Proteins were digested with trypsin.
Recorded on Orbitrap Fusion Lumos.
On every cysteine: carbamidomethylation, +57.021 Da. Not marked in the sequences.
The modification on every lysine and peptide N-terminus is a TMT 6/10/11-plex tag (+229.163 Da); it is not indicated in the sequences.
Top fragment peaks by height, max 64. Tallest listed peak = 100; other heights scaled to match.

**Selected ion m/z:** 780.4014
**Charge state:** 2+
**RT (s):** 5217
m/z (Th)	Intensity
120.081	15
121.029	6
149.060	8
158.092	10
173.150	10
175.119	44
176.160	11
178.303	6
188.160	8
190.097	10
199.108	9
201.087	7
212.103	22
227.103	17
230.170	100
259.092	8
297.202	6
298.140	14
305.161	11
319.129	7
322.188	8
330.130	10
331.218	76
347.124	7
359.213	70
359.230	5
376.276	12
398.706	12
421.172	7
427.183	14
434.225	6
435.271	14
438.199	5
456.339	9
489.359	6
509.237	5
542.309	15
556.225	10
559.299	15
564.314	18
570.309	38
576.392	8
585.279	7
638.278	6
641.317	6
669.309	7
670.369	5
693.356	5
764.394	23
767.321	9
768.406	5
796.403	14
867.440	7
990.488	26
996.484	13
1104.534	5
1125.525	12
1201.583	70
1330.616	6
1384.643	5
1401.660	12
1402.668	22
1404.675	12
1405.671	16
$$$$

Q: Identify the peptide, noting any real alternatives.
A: EPNPEAEELFR, 99%

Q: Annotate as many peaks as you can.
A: 230.170 -> whole tag, 331.218 -> a1, 1201.583 -> y10, 359.213 -> b1, 175.119 -> y1, 570.309 -> b3, 990.488 -> y8, 764.394 -> y6, 212.103 -> internal-PN, 564.314 -> y4, 227.103 -> internal-PE, 120.081 -> immonium F, 542.309 -> a3, 427.183 -> internal-PEAE, 796.403 -> b5, 435.271 -> y3, 298.140 -> internal-PEA, 996.484 -> b7, 1125.525 -> b8, 305.161 -> y2-NH3, 556.225 -> internal-PEAEE, 330.130 -> internal-EAE, 158.092 -> y1-NH3, 199.108 -> internal-PE-CO, 322.188 -> y2, 259.092 -> internal-EE, 669.309 -> internal-PEAEEL, 867.440 -> b6, 201.087 -> internal-EA, 638.278 -> internal-PNPEAE, 438.199 -> internal-PNPE, 693.356 -> y5, 509.237 -> internal-PNPEA, 768.406 -> a5, 1104.534 -> y9